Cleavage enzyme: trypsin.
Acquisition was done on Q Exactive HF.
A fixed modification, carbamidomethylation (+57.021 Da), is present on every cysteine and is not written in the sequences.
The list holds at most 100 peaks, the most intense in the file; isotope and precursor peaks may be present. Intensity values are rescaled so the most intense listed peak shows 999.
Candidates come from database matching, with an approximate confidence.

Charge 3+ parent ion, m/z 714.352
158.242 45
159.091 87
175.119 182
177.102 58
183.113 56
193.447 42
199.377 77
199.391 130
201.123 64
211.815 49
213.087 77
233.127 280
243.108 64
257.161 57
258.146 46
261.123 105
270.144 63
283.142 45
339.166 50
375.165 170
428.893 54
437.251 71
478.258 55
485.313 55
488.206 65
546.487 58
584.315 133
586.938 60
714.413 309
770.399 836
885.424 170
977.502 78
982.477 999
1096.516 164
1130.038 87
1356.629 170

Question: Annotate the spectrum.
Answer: 982.477 (y7) | 770.399 (y5) | 233.127 (PY-CO internal) | 175.119 (y1) | 375.165 (PYN internal) | 885.424 (y6) | 1356.629 (y10) | 1096.516 (y8) | 584.315 (y4) | 261.123 (PY internal) | 159.091 (imm. W) | 213.087 (PD internal) | 437.251 (y3) | 201.123 (b2) | 243.108 (NQ internal) | 270.144 (b3-H2O) | 257.161 (y2-NH3) | 183.113 (b2-H2O)

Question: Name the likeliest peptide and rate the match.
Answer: LSSANQLAPYNPDWFYVR
Confidence: high, 99%

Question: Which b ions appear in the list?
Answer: b2.

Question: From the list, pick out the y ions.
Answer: y1, y3, y4, y5, y6, y7, y8 and y10.